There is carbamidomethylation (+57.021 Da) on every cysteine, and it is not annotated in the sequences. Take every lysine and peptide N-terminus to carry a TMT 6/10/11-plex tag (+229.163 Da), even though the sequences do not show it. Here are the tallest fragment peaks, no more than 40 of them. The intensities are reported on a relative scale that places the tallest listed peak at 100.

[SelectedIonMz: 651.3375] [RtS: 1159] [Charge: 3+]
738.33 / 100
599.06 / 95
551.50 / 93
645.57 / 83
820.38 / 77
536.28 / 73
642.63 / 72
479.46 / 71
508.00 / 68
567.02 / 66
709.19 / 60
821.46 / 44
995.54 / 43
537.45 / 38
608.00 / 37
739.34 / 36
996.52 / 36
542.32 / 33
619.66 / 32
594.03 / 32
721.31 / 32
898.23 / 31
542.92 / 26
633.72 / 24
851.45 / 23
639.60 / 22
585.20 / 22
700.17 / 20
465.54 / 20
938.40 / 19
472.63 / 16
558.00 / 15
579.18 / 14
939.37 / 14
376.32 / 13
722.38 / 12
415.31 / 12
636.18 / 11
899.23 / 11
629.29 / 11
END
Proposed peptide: EFSQVHGSISDCK - almost certain, 99%
Chemical formula: C78[13C]8H136N20[15N]2O27S; Calculated mass: 1950.9875 Da; Mass error: +1.6 ppm; Intensity explained: 63%; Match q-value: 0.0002; Protein's organism: Mus musculus; Neutral mass: 1950.991 Da; Order not fixed by the main ion series: E1-Q4, S10-D11
Explained peaks:
376.32	y1
479.46	b6++
508.00	b7++
536.28	y2
551.50	b8++
558.00	y8-H2O++
567.02	y8++
608.00	b9++
645.57	precursor-H2O+++
709.19	b11++
721.31	b4
722.38	b4 iso1
738.33	y4
739.34	y4 iso1
820.38	b5
821.46	b5 iso1
851.45	y5
938.40	y6
939.37	y6 iso1
995.54	y7

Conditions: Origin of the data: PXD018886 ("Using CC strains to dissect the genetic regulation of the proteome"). The sample under study is from Mus musculus. The sample: material: liver; strain: Collaborative Cross inbred strains (mixed); mixed: 10 Collaborative Cross mice of both sexes plus pooled reference channel. For digestion, trypsin was used. Spectra were acquired by CID fragmentation; the instrument was Orbitrap Fusion Lumos. Expect fragment mass errors of up to 0.5 m/z.